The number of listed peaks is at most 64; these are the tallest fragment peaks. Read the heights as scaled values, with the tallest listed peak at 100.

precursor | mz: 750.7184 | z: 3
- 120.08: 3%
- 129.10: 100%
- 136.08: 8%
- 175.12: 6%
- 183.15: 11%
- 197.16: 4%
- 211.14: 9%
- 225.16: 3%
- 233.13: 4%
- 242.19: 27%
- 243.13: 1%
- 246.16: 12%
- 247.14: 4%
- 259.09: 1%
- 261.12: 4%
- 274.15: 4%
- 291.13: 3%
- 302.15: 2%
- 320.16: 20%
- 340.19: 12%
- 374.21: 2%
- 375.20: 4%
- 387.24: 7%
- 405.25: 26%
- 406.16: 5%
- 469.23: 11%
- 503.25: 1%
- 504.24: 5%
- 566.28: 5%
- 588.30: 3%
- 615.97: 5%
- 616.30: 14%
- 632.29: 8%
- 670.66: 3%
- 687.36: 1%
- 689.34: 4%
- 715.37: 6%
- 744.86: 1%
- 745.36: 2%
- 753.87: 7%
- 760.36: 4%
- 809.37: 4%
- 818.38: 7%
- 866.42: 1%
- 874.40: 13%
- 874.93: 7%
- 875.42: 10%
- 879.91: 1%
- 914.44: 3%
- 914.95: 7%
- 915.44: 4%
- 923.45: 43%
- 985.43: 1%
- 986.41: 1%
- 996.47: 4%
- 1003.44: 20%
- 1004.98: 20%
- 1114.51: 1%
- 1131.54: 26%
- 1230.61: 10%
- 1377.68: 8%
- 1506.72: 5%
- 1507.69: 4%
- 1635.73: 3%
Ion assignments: y15²⁺ (923.45) | b2 (242.19) | y9 (1131.54) | b3 (405.25) | y8 (1003.44) | y16²⁺ (1004.98) | internal PLEEF (616.30) | y7 (874.40) | y2 (246.16) | internal PLE (340.19) | internal PL-CO (183.15) | internal PLEE (469.23) | y10 (1230.61) | internal PL (211.14) | y11 (1377.68) | immonium Y (136.08) | y14²⁺ (874.93) | y13²⁺ (818.38) | b3-H2O (387.24) | y15-NH3²⁺ (914.95) | y12²⁺ (753.87) | y1 (175.12) | internal PLEEFV (715.37) | y4 (504.24) | y12 (1506.72) | internal EEF (406.16) | y9²⁺ (566.28) | y15³⁺ (615.97) | internal FV (247.14) | y11²⁺ (689.34) | internal YP-CO (233.13) | y13-H2O²⁺ (809.37) | internal YP (261.12) | y3 (375.20) | y16-NH3²⁺ (996.47) | y6 (760.36) | y15-H2O²⁺ (914.44) | immonium F (120.08) | b2-NH3 (225.16) | y12-NH3²⁺ (745.36) | internal YPL (374.21) | y12-H2O²⁺ (744.86) | y9-NH3 (1114.51) | internal EE (259.09) | y8-H2O (985.43) | internal LE (243.13) | internal YPLE (503.25) | y8-NH3 (986.41)
Sequence: LKYPLEEFVKENQQEEAR 99%
PTMs: none | Calculated mass: 2249.1328 Da | Precursor error: +0.2 ppm | Intensity explained: 70% | Bonds covered: 15 of 17 | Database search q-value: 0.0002 | Protein match: 4-aminobutyrate aminotransferase, mitochondrial (ABAT, P80404) | Taxon: Homo sapiens | Observed mass: 2249.133 Da | Residues whose order the peaks leave open: L1-K2

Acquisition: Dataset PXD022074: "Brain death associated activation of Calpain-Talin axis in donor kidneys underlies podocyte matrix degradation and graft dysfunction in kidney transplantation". In terms of species, the sample is from Homo sapiens. Sample conditions: run type: fraction series; material: kidney cortex biopsy, pooled; fraction: gel slice 13. Cleaved with trypsin. Which instrument? Q Exactive HF.